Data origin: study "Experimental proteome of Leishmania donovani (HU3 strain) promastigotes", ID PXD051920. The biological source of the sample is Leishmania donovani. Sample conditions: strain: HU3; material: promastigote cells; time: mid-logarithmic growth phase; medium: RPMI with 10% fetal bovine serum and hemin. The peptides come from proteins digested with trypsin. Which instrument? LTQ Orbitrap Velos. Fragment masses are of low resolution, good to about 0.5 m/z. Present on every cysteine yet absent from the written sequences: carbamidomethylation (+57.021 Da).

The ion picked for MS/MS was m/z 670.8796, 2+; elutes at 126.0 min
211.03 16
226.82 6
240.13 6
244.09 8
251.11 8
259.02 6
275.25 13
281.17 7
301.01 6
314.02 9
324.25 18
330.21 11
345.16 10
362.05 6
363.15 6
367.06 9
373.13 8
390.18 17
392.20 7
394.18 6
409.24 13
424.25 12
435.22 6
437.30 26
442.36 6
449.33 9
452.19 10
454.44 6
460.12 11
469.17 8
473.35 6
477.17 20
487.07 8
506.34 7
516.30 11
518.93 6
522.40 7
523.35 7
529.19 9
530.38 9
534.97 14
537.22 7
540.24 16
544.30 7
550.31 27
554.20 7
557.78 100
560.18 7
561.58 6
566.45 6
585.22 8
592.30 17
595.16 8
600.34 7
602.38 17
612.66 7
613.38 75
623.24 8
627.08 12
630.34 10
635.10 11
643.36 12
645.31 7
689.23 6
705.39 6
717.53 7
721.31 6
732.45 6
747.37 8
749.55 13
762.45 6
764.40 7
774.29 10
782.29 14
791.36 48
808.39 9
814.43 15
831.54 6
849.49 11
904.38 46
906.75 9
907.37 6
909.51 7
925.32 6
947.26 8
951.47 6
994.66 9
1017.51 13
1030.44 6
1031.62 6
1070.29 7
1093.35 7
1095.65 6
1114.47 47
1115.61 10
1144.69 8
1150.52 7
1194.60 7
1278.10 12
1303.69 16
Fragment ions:
275.25	y3
390.18	y4
477.17	y5
592.30	y6
791.36	y8
904.38	y9
1017.51	y10
1114.47	y11
557.78	y11(2+)
324.25	b3
437.30	b4
550.31	b5
749.55	b7
951.47	b9
1194.60	b12
373.13	y4-17
460.12	y5-17
645.31	y7-18
774.29	y8-17
732.45	b7-17
409.24	a4
522.40	a5
1115.61	y11 M+1
Ranking:
1. LLPLLQADSDGAK - confident
PTMs: none
Theoretical neutral mass: 1339.7347 Da
Explained intensity: 41%
Bonds covered: 9 of 12
Source protein: Glutathione peroxidase (CGC20_4925, A0A3Q8IDK7)
Protein positions: 155-167
Species: Leishmania donovani
Measured neutral mass: 1339.745 Da
Order not shown by the fragments: Q6-A7, G11-A12